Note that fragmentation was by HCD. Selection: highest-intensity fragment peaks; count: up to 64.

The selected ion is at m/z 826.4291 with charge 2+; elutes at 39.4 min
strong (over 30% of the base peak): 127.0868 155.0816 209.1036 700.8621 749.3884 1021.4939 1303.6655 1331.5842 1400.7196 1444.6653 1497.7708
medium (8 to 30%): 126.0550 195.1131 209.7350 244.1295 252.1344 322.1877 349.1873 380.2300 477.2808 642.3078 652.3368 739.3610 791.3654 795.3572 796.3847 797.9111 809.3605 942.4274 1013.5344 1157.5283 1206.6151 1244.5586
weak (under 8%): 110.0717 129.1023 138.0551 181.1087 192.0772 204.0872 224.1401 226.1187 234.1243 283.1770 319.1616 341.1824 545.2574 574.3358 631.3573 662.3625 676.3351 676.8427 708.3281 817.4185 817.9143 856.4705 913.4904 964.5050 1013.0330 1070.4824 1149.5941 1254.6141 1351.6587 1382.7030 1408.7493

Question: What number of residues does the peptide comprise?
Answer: A total of 17 residues.

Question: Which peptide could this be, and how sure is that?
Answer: GPPPPGKPQGPPPQ(+0.98)GDK (99%)

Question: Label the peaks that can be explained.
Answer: 127.0868 a2, 129.1023 y1-H2O, 155.0816 b2, 195.1131 int(PP), 224.1401 a3, 226.1187 int(PQ), 234.1243 b3-H2O, 244.1295 y2-H2O, 252.1344 b3, 283.1770 int(PGK), 319.1616 y3, 349.1873 b4, 380.2300 int(PPGK), 477.2808 int(PPPGK), 545.2574 y5, 574.3358 int(PPPPGK), 631.3573 b7, 642.3078 y6, 652.3368 y13++, 700.8621 y14++, 739.3610 y7, 749.3884 y15++, 796.3847 y8, 797.9111 y16++, 817.4185 prec-H2O++, 817.9143 prec-NH3++, 856.4705 b9, 913.4904 b10, 1021.4939 y10, 1149.5941 y11, 1206.6151 y12, 1303.6655 y13, 1382.7030 y14-H2O, 1400.7196 y14, 1497.7708 y15
Probable second peptide in the scan: AHLSSSQFSSGSQSSR (2+, m/z 826.89): 209.1036 b2, 322.1877 b3, 708.3281 y7, 795.3572 y8, 942.4274 y9, 1070.4824 y10, 1244.5586 y12, 1331.5842 y13, 1444.6653 y14